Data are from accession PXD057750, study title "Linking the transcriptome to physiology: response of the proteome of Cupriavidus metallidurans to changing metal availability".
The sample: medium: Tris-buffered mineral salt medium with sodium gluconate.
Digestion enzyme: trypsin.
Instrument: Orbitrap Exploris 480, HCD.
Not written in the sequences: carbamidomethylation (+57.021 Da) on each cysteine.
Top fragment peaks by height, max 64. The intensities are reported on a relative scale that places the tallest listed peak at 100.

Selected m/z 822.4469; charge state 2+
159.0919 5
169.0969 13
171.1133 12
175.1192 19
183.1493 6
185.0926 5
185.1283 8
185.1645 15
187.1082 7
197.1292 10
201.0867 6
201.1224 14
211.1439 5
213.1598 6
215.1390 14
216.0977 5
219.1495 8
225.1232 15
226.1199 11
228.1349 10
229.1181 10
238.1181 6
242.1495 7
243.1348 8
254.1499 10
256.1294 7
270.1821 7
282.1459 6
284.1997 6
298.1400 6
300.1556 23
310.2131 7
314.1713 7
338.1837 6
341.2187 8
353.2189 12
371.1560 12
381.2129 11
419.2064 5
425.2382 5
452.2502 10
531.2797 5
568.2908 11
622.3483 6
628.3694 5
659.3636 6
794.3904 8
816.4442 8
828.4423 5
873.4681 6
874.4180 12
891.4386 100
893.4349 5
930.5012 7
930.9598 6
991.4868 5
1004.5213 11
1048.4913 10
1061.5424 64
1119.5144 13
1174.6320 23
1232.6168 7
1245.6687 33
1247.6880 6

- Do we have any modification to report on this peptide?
  No modification to report.

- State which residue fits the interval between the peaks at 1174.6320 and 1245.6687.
  Subtraction gives 71.0367, which matches the residue mass of alanine (A) (71.0371).

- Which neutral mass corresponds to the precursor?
  1642.879 Da, calculated as (m/z − 1.00728) × 2.

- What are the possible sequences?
  ELGVALGLPPEMVYR (almost certain, 99%)

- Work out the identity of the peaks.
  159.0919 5 ?
169.0969 13 ?
171.1133 12 internal LG
175.1192 19 y1
183.1493 6 internal LP-CO
185.0926 5 ?
185.1283 8 internal AL
185.1645 15 ?
187.1082 7 ?
197.1292 10 ?
201.0867 6 ?
201.1224 14 ?
211.1439 5 internal LP
213.1598 6 ?
215.1390 14 a2
216.0977 5 ?
219.1495 8 ?
225.1232 15 b2-H2O
226.1199 11 ?
228.1349 10 internal GVA
229.1181 10 ?
238.1181 6 ?
242.1495 7 internal ALG
243.1348 8 b2
254.1499 10 ?
256.1294 7 ?
270.1821 7 internal LGV
282.1459 6 b3-H2O
284.1997 6 internal VAL
298.1400 6 ?
300.1556 23 b3
310.2131 7 ?
314.1713 7 ?
338.1837 6 y2
341.2187 8 internal LGVA
353.2189 12 ?
371.1560 12 ?
381.2129 11 b4-H2O
419.2064 5 ?
425.2382 5 ?
452.2502 10 b5-H2O
531.2797 5 y9^2+
568.2908 11 y4
622.3483 6 b7-H2O
628.3694 5 ?
659.3636 6 ?
794.3904 8 y6
816.4442 8 ?
828.4423 5 ?
873.4681 6 ?
874.4180 12 y7-NH3
891.4386 100 y7
893.4349 5 ?
930.5012 7 ?
930.9598 6 ?
991.4868 5 ?
1004.5213 11 y8
1048.4913 10 ?
1061.5424 64 y9
1119.5144 13 ?
1174.6320 23 y10
1232.6168 7 ?
1245.6687 33 y11
1247.6880 6 ?

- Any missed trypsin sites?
  No.

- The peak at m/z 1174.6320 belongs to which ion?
  The ion at m/z 1174.6320 is y10, corresponding to the last 10 residues (LGLPPEMVYR), charge 1+.

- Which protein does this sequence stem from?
  GMP synthase [glutamine-hydrolyzing] (guaA, Q1LND0), residues 381 to 395.

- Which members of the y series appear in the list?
  y1, y2, y4, y6, y7, y8, y9, y10 and y11.